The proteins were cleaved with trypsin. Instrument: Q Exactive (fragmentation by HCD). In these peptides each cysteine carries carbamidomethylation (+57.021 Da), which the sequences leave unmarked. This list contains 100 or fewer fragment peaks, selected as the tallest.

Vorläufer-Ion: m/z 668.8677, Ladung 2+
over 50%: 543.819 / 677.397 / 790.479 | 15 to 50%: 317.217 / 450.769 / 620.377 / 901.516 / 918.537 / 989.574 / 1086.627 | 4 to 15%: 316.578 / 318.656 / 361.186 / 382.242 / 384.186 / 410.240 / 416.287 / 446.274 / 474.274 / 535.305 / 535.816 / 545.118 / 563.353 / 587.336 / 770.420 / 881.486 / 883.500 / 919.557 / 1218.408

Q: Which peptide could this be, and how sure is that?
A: YSPAQIGGFVLGK
P(correct): 0.99
Also possible: nothing close

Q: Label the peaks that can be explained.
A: y3 = 317.22, internal GGFV = 361.19, internal SPAQ = 384.19, internal PAQI = 410.24, y4 = 416.29, y11-17^2+ = 535.31, y11^2+ = 543.82, y5 = 563.35, y12^2+ = 587.34, y6 = 620.38, y7 = 677.40, y8 = 790.48, y9-17 = 901.52, y9 = 918.54, y10 = 989.57, y11 = 1086.63

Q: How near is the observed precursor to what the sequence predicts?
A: m/z (calc) = 668.8666; error = +1.6 ppm.